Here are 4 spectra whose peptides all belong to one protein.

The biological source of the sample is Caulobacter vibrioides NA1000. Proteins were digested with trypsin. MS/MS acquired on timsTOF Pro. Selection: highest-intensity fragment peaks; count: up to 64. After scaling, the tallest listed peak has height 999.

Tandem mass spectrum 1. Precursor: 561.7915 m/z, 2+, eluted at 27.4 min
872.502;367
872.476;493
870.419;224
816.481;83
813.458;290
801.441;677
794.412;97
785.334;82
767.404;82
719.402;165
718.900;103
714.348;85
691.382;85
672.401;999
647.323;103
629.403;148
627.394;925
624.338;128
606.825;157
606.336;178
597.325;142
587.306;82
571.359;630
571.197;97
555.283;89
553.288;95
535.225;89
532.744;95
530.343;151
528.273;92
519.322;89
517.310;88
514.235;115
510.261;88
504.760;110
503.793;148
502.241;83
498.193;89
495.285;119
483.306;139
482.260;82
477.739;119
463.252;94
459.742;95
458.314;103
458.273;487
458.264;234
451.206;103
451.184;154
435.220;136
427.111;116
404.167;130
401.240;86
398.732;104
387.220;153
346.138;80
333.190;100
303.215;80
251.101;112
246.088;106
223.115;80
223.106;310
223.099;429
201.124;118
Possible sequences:
#1 SYAETISVPR, probability 0.99
Annotated peaks: 458.273 -> y4; 571.359 -> y5; 672.401 -> y6; 801.441 -> y7; 872.476 -> y8; 251.101 -> b2; 451.184 -> b4; 223.106 -> a2; 553.288 -> p-NH3(2+); 401.240 -> int TISV

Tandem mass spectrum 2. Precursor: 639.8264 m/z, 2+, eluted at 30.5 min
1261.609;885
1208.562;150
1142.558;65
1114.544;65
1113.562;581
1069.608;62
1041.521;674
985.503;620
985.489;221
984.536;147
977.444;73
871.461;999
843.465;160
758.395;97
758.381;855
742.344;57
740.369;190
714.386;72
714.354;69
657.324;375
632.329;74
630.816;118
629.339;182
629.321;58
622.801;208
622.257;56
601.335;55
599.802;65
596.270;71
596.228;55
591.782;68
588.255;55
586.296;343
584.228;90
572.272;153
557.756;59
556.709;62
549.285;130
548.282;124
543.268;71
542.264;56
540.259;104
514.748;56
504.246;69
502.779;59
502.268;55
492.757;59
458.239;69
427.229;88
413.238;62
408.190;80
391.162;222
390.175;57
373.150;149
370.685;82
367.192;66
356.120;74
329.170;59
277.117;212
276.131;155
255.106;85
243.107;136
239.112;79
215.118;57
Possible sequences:
#1 DRVSQATLNQF, probability 0.99
Annotated peaks: 408.190 -> y3; 458.239 -> b4; 586.296 -> b5; 657.324 -> b6; 329.170 -> b6(2+); 758.381 -> b7; 871.461 -> b8; 985.503 -> b9; 1113.562 -> b10; 277.117 -> y2-NH3; 390.175 -> y3-H2O; 391.162 -> y3-NH3; 504.246 -> y4-NH3; 255.106 -> b2-NH3; 740.369 -> b7-H2O; 370.685 -> b7-H2O(2+); 427.229 -> b8-H2O(2+); 548.282 -> b10-H2O(2+); 629.339 -> a6; 843.465 -> a8; 630.816 -> p-H2O(2+); 243.107 -> int NQ

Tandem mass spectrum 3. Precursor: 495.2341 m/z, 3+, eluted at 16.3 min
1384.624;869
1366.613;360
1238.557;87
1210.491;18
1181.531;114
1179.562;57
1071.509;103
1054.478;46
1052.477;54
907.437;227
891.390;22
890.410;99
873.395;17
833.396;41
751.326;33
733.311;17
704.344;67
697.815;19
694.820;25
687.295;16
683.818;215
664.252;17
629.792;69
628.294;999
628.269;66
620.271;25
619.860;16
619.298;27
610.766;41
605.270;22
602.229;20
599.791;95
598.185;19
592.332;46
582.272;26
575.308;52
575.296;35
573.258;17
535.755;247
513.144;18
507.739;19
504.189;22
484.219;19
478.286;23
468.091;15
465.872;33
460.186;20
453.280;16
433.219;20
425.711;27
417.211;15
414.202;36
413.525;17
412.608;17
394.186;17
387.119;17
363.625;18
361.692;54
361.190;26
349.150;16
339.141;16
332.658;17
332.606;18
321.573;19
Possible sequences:
#1 VEGQYGEENFRR, probability 0.99
Annotated peaks: 478.286 -> y3; 592.332 -> y4; 361.190 -> y5(2+); 425.711 -> y6(2+); 907.437 -> y7; 535.755 -> y8(2+); 599.791 -> y9(2+); 628.294 -> y10(2+); 1384.624 -> y11; 414.202 -> b4; 575.308 -> y4-NH3; 704.344 -> y5-NH3; 833.396 -> y6-NH3; 890.410 -> y7-NH3; 1181.531 -> y9-NH3; 1238.557 -> y10-NH3; 1366.613 -> y11-H2O; 683.818 -> y11-H2O(2+); 349.150 -> int GQY

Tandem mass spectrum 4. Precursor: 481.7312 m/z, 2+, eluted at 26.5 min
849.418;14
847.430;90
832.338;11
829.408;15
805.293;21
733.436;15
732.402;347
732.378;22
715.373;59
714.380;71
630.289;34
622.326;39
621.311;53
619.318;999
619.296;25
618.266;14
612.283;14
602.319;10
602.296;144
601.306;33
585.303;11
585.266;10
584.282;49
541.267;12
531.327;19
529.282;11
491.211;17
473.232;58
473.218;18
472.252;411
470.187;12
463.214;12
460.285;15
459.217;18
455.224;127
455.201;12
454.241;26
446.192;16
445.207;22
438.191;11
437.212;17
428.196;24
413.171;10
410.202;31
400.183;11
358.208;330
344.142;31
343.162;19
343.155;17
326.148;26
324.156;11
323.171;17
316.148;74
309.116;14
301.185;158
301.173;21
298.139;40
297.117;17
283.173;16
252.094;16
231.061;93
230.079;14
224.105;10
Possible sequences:
#1 N[Deamidated]DIFNGPGK, probability 0.99
Annotated peaks: 301.185 -> y3; 358.208 -> y4; 472.252 -> y5; 619.318 -> y6; 732.402 -> y7; 847.430 -> y8; 231.061 -> b2; 344.142 -> b3; 491.211 -> b4; 283.173 -> y3-H2O; 455.224 -> y5-NH3; 602.296 -> y6-NH3; 715.373 -> y7-NH3; 316.148 -> a3; 463.214 -> a4; 473.218 -> p-NH3(2+); 326.148 -> int NGPG

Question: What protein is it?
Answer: TonB-dependent receptor (CCNA_00210, A0A0H3C4Q2).

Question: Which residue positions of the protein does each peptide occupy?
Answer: VEGQYGEENFRR (178-189), NDIFNGPGK (215-223), DRVSQATLNQF (457-467), SYAETISVPR (571-580).

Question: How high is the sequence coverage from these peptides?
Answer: In residues: 42 of 803, or 5%.